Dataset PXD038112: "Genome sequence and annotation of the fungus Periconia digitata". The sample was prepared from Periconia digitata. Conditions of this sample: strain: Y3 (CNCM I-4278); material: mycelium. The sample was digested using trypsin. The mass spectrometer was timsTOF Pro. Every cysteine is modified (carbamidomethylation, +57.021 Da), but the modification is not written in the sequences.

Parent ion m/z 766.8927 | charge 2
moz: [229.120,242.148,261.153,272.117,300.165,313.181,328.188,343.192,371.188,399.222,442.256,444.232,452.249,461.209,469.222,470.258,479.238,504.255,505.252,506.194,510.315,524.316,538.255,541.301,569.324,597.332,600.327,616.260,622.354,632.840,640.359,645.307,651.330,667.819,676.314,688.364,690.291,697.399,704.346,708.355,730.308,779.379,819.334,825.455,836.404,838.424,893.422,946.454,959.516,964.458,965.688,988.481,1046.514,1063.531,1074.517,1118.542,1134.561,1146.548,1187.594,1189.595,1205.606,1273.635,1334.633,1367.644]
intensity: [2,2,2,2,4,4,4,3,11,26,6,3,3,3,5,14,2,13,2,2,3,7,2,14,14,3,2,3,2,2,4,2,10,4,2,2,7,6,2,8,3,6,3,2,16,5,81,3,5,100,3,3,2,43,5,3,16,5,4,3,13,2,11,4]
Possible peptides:
* VVEAAVAGGAGFGWNK, 0.99
Mods: none; Chemical formula: C70H105N19O20; Error: -4.9 ppm; Explained intensity: 74%; Backbone bonds with an ion: 12 of 15; Organism: Periconia digitata; Order not fixed by the main ion series: G13-W14, N15-K16
Peak assignments:
242.148,int AAV
261.153,y2+
328.188,b3+
371.188,int VEAA
399.222,b4+
452.249,b5-H2O+
470.258,b5+
504.255,y4+
569.324,b6+
622.354,b7-H2O+
640.359,b7+
651.330,y5+
667.819,y14++
697.399,b8+
708.355,y6+
779.379,y7+
825.455,b10+
836.404,y8+
893.422,y9+
964.458,y10+
1046.514,y11-NH3+
1063.531,y11+
1134.561,y12+
1205.606,y13+
1334.633,y14+